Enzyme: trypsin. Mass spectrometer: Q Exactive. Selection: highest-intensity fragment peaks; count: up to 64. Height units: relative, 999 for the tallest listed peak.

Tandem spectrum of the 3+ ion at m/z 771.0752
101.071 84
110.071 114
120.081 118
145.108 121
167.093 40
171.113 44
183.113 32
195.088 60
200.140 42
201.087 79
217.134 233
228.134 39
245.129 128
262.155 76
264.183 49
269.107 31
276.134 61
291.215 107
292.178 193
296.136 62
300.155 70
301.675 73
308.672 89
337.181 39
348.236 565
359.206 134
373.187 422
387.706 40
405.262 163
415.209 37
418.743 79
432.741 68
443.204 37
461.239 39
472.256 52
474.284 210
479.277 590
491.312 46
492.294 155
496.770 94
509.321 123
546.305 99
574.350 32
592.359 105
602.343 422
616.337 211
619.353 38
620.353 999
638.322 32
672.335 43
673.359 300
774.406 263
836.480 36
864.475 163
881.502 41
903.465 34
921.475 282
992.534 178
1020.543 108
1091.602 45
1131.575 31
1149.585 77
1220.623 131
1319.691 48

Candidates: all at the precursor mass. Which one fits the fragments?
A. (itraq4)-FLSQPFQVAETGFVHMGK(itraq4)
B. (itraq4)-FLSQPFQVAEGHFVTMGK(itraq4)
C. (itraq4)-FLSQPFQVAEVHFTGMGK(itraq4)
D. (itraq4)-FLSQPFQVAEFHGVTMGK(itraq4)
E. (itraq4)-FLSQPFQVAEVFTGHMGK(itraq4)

(itraq4)-FLSQPFQVAEVFTGHMGK(itraq4), option E.

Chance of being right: 99%
Assigned peaks:
  291.215 y1+
  348.236 y2+
  479.277 y3+
  616.337 y4+
  308.672 y4++
  673.359 y5+
  337.181 y5++
  774.406 y6+
  387.706 y6++
  921.475 y7+
  461.239 y7++
  1020.543 y8+
  1149.585 y9+
  1220.623 y10+
  1319.691 y11+
  292.178 b1+
  405.262 b2+
  492.294 b3+
  620.353 b4+
  864.475 b6+
  992.534 b7+
  1091.602 b8+
  300.155 y4-NH3++
  903.465 y7-H2O+
  1131.575 y9-H2O+
  474.284 b3-H2O+
  602.343 b4-H2O+
  264.183 a1+
  592.359 a4+
  836.480 a6+
  167.093 int GH-CO
  171.113 int VA
  195.088 int GH
  200.140 int QV-CO
  201.087 int AE
  217.134 int PF-CO
  228.134 int QV
  245.129 int PF
  269.107 int HM
  276.134 int FQ
  296.136 int TGH
  373.187 int QPF
  443.204 int FTGH
  472.256 int PFQV
  672.335 int PFQVAE
  101.071 imm Q
  110.071 imm H
  120.081 imm F
  145.108 cleaved tag